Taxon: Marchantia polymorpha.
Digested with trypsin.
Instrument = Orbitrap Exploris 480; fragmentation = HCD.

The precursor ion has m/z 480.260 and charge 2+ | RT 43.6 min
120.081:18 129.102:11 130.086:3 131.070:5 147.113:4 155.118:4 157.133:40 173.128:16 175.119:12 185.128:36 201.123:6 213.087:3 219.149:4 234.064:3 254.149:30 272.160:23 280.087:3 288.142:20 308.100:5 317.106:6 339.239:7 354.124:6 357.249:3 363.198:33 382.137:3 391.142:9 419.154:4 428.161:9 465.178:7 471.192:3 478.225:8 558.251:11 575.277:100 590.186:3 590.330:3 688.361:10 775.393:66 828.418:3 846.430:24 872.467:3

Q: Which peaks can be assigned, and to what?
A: 175.119 y1, 363.198 y3, 478.225 y4, 575.277 y5, 288.142 y5++, 688.361 y6, 775.393 y7, 846.430 y8, 185.128 b2, 272.160 b3, 558.251 y5-NH3, 828.418 y8-H2O, 254.149 b3-H2O, 157.133 a2, 173.128 SL-CO internal, 201.123 SL internal, 213.087 PD internal

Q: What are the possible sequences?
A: LASLPDSTR
Match confidence: 99%

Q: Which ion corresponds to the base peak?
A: m/z: 575.277 | Ion: y5 | Description: the last 5 residues (PDSTR), charge 1+

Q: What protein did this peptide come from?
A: Metallo-beta-lactamase domain-containing protein (AXG93_3960s1260, A0A176VJW4), residues 329 to 337.

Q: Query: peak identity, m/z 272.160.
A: The identity of the m/z 272.160 peak is b3: the first 3 residues (LAS), charge 1+.